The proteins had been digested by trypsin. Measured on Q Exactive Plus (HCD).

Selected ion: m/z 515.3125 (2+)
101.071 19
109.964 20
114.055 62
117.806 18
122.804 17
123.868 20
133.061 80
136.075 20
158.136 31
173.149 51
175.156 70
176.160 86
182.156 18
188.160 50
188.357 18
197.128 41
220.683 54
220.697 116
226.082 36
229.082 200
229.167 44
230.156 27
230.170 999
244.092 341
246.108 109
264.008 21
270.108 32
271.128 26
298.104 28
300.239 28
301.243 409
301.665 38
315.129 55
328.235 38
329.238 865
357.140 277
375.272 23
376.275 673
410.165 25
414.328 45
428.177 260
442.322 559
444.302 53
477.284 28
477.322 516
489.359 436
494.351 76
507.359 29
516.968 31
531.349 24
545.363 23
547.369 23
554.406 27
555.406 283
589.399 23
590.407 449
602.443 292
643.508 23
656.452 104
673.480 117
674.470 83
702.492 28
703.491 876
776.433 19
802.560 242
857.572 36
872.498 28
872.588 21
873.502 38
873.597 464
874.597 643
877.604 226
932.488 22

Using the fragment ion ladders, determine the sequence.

At charge 2+, a precursor m/z of 515.3125 gives a neutral mass of 1028.610 Da.

y series (read from the C-terminus; start 19.018, water plus a proton):
y1 376.275: +357.257 = K(+229.16)
y2 489.359: +113.084 = L/I
y3 602.443: +113.084 = L/I
y4 673.480: +71.037 = A
Step from the final y ion to the whole peptide (MH+): 356.14 = a gap, left open

b series, N-terminal end first, starting from the mass of a proton (1.007):
b1 114.055: +113.048 = A with the terminal +42.01
b2 229.082: +115.027 = D
b3 357.140: +128.058 = Q
b4 428.177: +71.037 = A
Gap between the last b ion and the whole peptide (MH+, less water): 583.43 = a gap, left open

The spectrum matches (ac)-ADQALLK(tmt), whose calculated mass is 1028.607 Da. The steps do not tell L from I, so the letters chosen there are not shown by the ladders.

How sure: 99%
Peak assignments: 101.07 [immonium Q], 114.06 [b1], 229.08 [b2], 230.17 [whole tag], 315.13 [internal DQA], 357.14 [b3], 376.28 [y1], 410.17 [b4-H2O], 428.18 [b4], 489.36 [y2], 602.44 [y3], 656.45 [y4-NH3], 673.48 [y4]